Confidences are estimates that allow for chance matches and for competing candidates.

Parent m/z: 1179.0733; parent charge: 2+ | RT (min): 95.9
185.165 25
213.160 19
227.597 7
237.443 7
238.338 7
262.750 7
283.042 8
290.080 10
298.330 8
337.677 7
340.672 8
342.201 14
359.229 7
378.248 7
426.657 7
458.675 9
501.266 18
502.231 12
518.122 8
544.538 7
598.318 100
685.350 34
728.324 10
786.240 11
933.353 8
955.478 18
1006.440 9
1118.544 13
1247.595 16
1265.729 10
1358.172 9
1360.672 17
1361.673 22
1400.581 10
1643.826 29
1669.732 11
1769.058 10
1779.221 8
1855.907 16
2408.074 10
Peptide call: LVEC(cam)PDPSVLEYGNVSPPQEK - 99%
Modified residues: carbamidomethylation on C4; Formula: C103H161N25O36S; Matched intensity: 63%; Backbone bonds with an ion: 11 of 20; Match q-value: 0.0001; From protein: C3/C5 convertase (LOC115594248, A0A671VIF6); Position in protein: 98-118; Order taken from the database: L1-V2, P5-D6, P7-V9, G13-V15, P18-K21
Ions assigned: a2 = 185.17 | b2 = 213.16 | int. EC(cam) = 290.08 | b3 = 342.20 | y4 = 501.27 | b4 = 502.23 | y5 = 598.32 | y6 = 685.35 | y9 = 955.48 | y10 = 1118.54 | y11 = 1247.60 | y12 = 1360.67 | y12 isotope = 1361.67 | y15 = 1643.83 | y17 = 1855.91

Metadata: The sample is from Sparus aurata. The sample: material: liver; trial: net handling; time: 45 days. The protease here was trypsin. Instrument | Q Exactive.